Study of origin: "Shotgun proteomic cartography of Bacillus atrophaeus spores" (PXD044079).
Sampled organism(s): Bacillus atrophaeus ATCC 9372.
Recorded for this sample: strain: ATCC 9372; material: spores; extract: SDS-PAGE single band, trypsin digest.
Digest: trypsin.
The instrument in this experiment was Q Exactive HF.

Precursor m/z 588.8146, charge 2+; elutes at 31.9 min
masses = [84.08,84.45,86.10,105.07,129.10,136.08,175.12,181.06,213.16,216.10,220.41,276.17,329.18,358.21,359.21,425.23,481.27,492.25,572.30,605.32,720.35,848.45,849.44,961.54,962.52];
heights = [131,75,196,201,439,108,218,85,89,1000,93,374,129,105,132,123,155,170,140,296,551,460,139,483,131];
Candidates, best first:
#1 SQLKDLSETR	0.99
Protein match: 3-hydroxybutyrate dehydrogenase (BATR1942_17505, A0ABM5M2P7); Protein positions: 196-205; Residues the ladder does not order: S1-Q2, S7-E8
Peak identities: 84.08 [imm. K-NH3], 86.10 [imm. L/I], 175.12 [y1], 216.10 [b2], 276.17 [y2], 329.18 [b3], 481.27 [y8++], 492.25 [y4], 572.30 [b5], 605.32 [y5], 720.35 [y6], 848.45 [y7], 961.54 [y8]